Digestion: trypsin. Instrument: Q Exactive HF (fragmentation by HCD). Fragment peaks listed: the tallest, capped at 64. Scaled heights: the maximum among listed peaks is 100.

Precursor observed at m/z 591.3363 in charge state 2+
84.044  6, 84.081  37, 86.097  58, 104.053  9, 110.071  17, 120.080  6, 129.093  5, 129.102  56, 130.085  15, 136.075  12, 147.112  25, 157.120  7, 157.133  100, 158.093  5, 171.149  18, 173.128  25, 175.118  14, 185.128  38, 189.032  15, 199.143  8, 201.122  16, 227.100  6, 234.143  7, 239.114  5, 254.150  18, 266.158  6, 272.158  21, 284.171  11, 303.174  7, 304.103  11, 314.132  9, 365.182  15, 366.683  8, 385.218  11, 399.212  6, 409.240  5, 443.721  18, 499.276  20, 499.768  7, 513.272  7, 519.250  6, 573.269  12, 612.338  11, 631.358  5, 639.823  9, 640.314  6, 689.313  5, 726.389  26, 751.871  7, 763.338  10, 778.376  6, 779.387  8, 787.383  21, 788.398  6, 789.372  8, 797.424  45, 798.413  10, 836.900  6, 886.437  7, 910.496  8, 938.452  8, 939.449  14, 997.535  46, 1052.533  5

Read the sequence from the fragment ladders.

Given a precursor m/z of 591.3363 and a charge of 2+, the neutral mass equals 1180.658 Da.

y ladder (C-terminus first), start = water + proton (19.018):
y1 147.112: +128.094 = K
y2 284.171: +137.059 = H
y3 385.218: +101.047 = T
y4 513.272: +128.054 = Q
y5 612.338: +99.066 = V
y6 726.389: +114.051 = N
y7 797.424: +71.035 = A
y8 910.496: +113.072 = L/I
y9 997.535: +87.039 = S
Last y -> MH+ (whole peptide): 184.13 = a gap that could be A + L/I

From the N-terminus, the b series, with one proton (1.007) as its origin:
b2 185.128: +184.121 = a gap that could be A + L/I
b3 272.158: +87.030 = S

The steps fix [gap 184.121]SLANVQTHK, where a mass stands for residues that they leave open. L is written for L/I.

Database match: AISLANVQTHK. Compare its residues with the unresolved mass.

184.121: AI, 184.121 by calculation
The whole peptide comes to 1180.656 Da, against 1180.658 measured.

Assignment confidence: 99%
Annotation:
m/z 84.044: immonium Q-NH3
m/z 84.081: immonium K-NH3
m/z 86.097: immonium L/I
m/z 110.071: immonium H
m/z 129.102: y1-H2O
m/z 130.085: y1-NH3
m/z 147.112: y1
m/z 157.133: a2
m/z 173.128: int. IS-CO
m/z 185.128: b2
m/z 201.122: int. IS
m/z 239.114: int. TH
m/z 254.150: b3-H2O
m/z 266.158: y2-H2O
m/z 272.158: b3
m/z 284.171: y2
m/z 385.218: y3
m/z 399.212: y7²⁺
m/z 499.276: y9²⁺
m/z 513.272: y4
m/z 612.338: y5
m/z 726.389: y6
m/z 797.424: y7
m/z 910.496: y8
m/z 997.535: y9